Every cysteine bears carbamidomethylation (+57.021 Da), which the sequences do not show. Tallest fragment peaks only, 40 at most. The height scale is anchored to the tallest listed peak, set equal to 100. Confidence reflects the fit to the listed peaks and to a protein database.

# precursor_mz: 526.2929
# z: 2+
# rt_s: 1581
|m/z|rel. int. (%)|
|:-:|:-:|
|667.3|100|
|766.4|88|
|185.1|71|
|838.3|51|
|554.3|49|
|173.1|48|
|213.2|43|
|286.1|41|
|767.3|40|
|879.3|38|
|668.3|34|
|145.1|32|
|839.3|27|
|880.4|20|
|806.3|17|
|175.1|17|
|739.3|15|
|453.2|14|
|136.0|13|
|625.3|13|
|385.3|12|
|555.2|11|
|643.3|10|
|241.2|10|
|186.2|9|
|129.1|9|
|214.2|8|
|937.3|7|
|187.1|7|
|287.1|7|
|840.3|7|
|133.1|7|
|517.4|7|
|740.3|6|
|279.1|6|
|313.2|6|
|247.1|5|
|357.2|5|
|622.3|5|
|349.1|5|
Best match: TAIVLTYDR
Confidence: near certain, 99%
Mods: none; Monoisotopic mass: 1050.5710 Da; Share of listed intensity explained: 62%; Cleavages seen: 6 of 8; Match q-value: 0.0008; Species: Homo sapiens; Cleavage: one end was not made by the enzyme
Fragment assignments: 136.0: immonium Y, 145.1: a2+, 173.1: b2+, 175.1: y1+, 286.1: b3+, 357.2: a4+, 385.3: b4+, 453.2: y3+, 517.4: p-H2O++, 554.3: y4+, 555.2: y4+ iso1, 667.3: y5+, 668.3: y5+ iso1, 766.4: y6+, 767.3: y6+ iso1, 879.3: y7+, 880.4: y7+ iso1

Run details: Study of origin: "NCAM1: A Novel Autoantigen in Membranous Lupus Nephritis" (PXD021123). organism=Homo sapiens. The sample: material: frozen kidney biopsy tissue; extract: IgG co-immunoprecipitation (protein G beads). Cleaved with trypsin. Measured on Orbitrap Fusion Lumos (HCD). Low-resolution MS/MS; allow 0.5 m/z on fragment masses.